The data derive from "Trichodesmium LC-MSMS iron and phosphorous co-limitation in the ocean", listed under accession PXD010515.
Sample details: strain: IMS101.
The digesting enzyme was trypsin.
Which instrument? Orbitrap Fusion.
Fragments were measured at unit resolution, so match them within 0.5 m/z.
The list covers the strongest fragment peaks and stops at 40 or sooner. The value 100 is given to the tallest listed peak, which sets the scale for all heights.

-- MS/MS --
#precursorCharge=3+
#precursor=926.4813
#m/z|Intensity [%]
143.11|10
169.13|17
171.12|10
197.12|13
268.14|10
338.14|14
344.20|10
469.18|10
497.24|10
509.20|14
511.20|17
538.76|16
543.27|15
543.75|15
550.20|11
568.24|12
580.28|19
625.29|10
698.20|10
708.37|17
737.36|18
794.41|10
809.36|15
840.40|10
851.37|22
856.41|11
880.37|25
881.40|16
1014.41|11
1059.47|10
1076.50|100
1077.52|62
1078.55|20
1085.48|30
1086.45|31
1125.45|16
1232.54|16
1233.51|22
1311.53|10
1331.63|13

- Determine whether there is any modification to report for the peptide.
  None.

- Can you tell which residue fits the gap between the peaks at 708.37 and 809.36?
  For a gap of 100.99, the match is threonine (T), with residue mass 101.05.

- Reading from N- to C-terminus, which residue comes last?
  Lysine, written K.

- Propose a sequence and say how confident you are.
  SATHNLLGGYAFVAEGIPVATGAAFQSK (confidence 99%)

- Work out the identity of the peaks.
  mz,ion
1076.50,y11
1085.48,b11
880.37,y9
851.37,b9 or b17(2+)
580.28,y5
737.36,b7
708.37,y7
511.20,b5
1232.54,b12
881.40,y9 iso1
538.76,y11(2+)
543.75,b11(2+)
809.36,y8
509.20,y4
1331.63,b13
1014.41,b10
794.41,b8
840.40,y25(3+)
344.20,y3-H2O
1059.47,y11-NH3